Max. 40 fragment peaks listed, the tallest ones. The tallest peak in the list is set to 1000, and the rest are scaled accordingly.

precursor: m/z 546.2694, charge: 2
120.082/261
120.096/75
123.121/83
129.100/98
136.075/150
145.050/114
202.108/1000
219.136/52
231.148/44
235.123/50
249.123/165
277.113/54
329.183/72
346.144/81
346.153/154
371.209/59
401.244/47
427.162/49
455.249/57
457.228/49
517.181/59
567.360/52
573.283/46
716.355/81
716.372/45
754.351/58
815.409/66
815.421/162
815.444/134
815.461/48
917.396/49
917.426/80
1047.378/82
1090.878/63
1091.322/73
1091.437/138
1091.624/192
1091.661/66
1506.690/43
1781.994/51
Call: FEVDREPSL
Confidence: 0.90
Molecular formula: C48H74N12O17
Error: -4.8 ppm
Share of listed intensity explained: 18%
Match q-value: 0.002
Protein: General transcription factor 3C polypeptide 1 (GTF3C1, Q12789)
Residues: 1195-1203
Species: Homo sapiens
Neutral mass: 1090.524 Da
Order not shown by the fragments: F1-E2, D4-P7, S8-L9
Annotation: imm. F (120.08); y(2) (219.14); a(2) (249.12); b(2) (277.11); y(6) (716.36); y(7) (815.42)

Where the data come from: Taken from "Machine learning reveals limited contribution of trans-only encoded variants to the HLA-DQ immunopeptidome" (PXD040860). The biological material was derived from Homo sapiens. No digest: the peptides were measured without adding a protease. Data were collected on TripleTOF 5600.